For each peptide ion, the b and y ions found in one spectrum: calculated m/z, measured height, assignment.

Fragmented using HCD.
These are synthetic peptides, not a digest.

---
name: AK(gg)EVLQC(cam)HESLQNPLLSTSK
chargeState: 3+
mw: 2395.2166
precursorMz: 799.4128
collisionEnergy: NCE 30
MZ: [147.11, 234.14, 314.18, 335.19, 422.22, 443.22, 535.31, 542.29, 605.29, 648.80, 655.38, 705.35, 727.39, 745.45, 769.38, 807.40, 826.40, 859.49, 871.43, 927.97, 931.46, 977.51, 987.55, 1042.03, 1100.63, 1187.66, 1316.71]
height: [12, 16, 33, 17, 67, 31, 33, 15, 10, 12, 15, 13, 12, 66, 16, 25, 20, 33, 17, 42, 12, 37, 19, 100, 14, 26, 12]
label: ["y1+", "y2+", "b2+", "y3+", "y4+", "b3+", "y5+", "b4+", "b9++", "b10++", "b5+", "b11++", "y13++", "y7+", "b12++", "y14++", "b13++", "y8+", "y15++", "y16++", "b15++", "y17++", "y9+", "y18++", "y10+", "y11+", "y12+"]

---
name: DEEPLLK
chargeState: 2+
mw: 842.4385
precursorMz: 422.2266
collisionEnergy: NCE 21
MZ: [147.11, 235.67, 245.08, 260.20, 364.71, 373.28, 374.12, 470.33, 471.17, 584.26, 599.38, 697.34, 728.42]
height: [21, 3, 100, 14, 3, 4, 19, 95, 3, 4, 97, 4, 3]
label: ["y1+", "y4++", "b2+", "y2+", "y6++", "y3+", "b3+", "y4+", "b4+", "b5+", "y5+", "b6+", "y6+"]

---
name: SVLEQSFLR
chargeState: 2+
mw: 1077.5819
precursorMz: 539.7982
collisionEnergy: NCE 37
MZ: [175.12, 187.11, 288.20, 300.19, 429.23, 435.27, 522.30, 650.36, 779.40, 892.49]
height: [35, 77, 13, 11, 2, 12, 43, 82, 81, 100]
label: ["y1+", "b2+", "y2+", "b3+", "b4+", "y3+", "y4+", "y5+", "y6+", "y7+"]

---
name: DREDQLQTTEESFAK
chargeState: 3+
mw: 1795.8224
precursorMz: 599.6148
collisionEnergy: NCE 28
MZ: [147.11, 218.15, 272.14, 322.64, 365.22, 379.18, 401.18, 406.20, 443.21, 452.25, 456.72, 493.73, 516.20, 520.75, 577.29, 581.29, 644.26, 710.34, 757.35, 811.38, 841.41, 885.41, 912.43, 986.45, 1040.49]
height: [15, 4, 2, 16, 4, 13, 1, 3, 4, 13, 3, 9, 16, 2, 3, 22, 100, 29, 49, 34, 2, 20, 53, 4, 12]
label: ["y1+", "y2+", "b2+", "b5++", "y3+", "b6++", "b3+", "y7++", "b7++", "y4+", "y8++", "b8++", "b4+", "y9++", "y10++", "y5+", "b5+", "y6+", "b6+", "y7+", "y14++", "b7+", "y8+", "b8+", "y9+"]

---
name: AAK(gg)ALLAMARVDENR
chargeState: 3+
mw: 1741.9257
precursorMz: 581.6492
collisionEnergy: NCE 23
MZ: [143.08, 289.16, 385.22, 418.20, 430.22, 456.26, 495.74, 531.26, 569.34, 587.80, 644.35, 663.37, 679.86, 682.42, 727.89, 800.93, 836.45]
height: [4, 4, 34, 3, 2, 7, 4, 11, 5, 20, 35, 2, 100, 3, 4, 27, 2]
label: ["b2+", "y2+", "b3+", "y3+", "y7++", "b4+", "y8++", "y9++", "b5+", "y10++", "y11++", "b12++", "y12++", "b6+", "b13++", "y13++", "y14++"]